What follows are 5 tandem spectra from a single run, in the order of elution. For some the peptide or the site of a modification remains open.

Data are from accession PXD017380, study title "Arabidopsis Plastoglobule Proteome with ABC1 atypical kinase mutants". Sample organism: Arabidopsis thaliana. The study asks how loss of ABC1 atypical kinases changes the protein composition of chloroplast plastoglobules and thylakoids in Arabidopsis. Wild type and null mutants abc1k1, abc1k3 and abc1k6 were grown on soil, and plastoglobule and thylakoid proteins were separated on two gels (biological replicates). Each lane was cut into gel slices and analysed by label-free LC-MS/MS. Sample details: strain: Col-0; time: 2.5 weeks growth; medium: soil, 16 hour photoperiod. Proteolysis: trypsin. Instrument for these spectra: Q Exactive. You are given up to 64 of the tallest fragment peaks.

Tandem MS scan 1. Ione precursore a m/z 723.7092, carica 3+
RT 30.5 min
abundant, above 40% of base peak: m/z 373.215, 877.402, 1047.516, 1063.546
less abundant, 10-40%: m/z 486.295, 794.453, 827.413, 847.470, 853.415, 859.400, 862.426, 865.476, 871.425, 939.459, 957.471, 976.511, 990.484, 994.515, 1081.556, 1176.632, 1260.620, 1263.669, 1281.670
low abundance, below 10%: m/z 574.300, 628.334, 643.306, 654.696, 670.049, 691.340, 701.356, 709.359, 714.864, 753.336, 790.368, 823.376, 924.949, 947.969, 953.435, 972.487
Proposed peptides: unidentified

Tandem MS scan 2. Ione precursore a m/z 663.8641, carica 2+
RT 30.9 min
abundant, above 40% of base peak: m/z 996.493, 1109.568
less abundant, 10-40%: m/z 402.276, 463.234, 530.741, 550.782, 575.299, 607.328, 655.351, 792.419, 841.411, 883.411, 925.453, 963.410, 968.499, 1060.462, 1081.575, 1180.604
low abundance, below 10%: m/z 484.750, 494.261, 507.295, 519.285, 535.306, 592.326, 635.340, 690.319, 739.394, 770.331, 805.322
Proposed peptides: no confident match

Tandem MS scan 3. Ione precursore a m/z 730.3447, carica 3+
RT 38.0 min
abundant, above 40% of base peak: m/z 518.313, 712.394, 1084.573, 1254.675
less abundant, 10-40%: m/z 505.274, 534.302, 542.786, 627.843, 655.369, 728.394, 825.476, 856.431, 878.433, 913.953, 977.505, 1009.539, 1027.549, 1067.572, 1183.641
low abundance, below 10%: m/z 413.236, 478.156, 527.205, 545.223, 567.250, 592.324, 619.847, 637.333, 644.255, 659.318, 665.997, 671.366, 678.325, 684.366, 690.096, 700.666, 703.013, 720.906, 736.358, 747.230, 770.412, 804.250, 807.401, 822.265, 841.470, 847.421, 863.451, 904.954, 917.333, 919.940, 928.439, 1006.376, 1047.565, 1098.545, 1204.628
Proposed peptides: no confident match

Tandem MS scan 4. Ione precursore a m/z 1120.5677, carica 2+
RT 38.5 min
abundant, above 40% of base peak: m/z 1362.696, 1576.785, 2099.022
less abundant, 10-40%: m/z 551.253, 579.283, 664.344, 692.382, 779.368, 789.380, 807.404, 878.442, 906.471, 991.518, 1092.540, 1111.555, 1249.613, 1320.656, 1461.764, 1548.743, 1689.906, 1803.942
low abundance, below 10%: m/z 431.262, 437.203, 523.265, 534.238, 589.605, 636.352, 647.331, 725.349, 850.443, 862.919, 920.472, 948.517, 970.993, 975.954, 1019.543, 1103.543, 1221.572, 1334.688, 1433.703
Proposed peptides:
  SYTNLLDLASGNFPVMGRER 75%
Peak assignments:
b5 579.283
b7-H2O 789.380
b7 807.404
b8 920.472
b9 991.518
p-H2O(2+) 1111.555
b12 1249.613
y12 1320.656
y14 1548.743

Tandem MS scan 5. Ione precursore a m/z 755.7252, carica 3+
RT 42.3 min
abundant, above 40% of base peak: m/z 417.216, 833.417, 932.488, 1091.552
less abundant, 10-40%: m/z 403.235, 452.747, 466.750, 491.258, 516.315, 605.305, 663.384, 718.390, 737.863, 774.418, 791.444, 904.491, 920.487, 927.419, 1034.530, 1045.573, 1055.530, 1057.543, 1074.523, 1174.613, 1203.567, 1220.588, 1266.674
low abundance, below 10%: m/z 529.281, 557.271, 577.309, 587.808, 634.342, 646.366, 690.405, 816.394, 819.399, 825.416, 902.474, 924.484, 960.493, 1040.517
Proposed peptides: unidentified